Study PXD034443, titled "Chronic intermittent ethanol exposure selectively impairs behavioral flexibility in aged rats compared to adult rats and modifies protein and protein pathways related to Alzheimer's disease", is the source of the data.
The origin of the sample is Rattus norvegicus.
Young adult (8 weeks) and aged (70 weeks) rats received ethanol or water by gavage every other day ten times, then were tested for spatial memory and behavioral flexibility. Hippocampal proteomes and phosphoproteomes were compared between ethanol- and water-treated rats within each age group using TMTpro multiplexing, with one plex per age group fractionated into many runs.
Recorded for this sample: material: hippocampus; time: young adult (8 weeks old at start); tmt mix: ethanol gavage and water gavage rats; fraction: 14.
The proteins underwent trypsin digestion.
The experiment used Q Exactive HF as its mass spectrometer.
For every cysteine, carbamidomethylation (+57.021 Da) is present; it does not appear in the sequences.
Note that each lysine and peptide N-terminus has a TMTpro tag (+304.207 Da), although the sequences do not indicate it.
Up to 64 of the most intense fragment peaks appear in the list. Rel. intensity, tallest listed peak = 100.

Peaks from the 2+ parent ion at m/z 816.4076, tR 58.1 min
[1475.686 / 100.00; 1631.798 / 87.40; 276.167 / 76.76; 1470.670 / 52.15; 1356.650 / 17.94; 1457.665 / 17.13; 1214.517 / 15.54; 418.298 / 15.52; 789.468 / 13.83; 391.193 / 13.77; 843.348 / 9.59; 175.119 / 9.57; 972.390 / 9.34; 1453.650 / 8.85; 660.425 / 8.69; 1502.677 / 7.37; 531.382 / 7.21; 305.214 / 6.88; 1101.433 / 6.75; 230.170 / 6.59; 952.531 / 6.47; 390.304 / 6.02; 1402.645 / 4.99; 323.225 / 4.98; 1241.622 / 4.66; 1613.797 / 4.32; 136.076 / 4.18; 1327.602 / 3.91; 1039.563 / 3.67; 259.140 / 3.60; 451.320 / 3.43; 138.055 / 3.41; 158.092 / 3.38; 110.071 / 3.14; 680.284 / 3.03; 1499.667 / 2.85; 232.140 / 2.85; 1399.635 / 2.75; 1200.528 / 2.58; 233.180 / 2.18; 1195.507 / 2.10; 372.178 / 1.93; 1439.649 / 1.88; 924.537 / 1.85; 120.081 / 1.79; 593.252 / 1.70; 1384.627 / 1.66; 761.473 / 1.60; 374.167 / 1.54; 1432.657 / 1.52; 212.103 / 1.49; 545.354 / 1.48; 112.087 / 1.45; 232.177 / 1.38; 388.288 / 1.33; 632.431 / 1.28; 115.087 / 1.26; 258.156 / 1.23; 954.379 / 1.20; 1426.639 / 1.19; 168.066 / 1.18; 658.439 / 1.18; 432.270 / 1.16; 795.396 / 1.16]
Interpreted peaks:
- immonium R-NH3, 112.087
- immonium Y, 136.076
- y1-NH3+, 158.092
- y1+, 175.119
- y2-H2O+, 258.156
- y2-NH3+, 259.140
- y2+, 276.167
- whole tag, 305.214
- LEE internal, 372.178
- y3-NH3+, 374.167
- a1+, 390.304
- y3+, 391.193
- b1+, 418.298
- b2+, 531.382
- y5+, 593.252
- a3+, 632.431
- b3+, 660.425
- y6+, 680.284
- a4+, 761.473
- b4+, 789.468
- y7+, 843.348
- a5+, 924.537
- b5+, 952.531
- y8-H2O+, 954.379
- y8+, 972.390
- b6+, 1039.563
- y9+, 1101.433
- y10+, 1214.517
- b8+, 1241.622
- b9+, 1356.650
- p+, 1631.798
Peptide call: LLEEYSSDDTR, very high
Modified residues: only the fixed ones | Molecular formula: C63[13C]7H111N15[15N]2O27 | Calculated monoisotopic mass: 1630.8011 Da | Intensity explained: 58% | Bond coverage: 9 of 10 | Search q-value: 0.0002 | From protein: Utrophin (Utrn, G3V7L1) | Residues: 2388-2398 | Species: Rattus norvegicus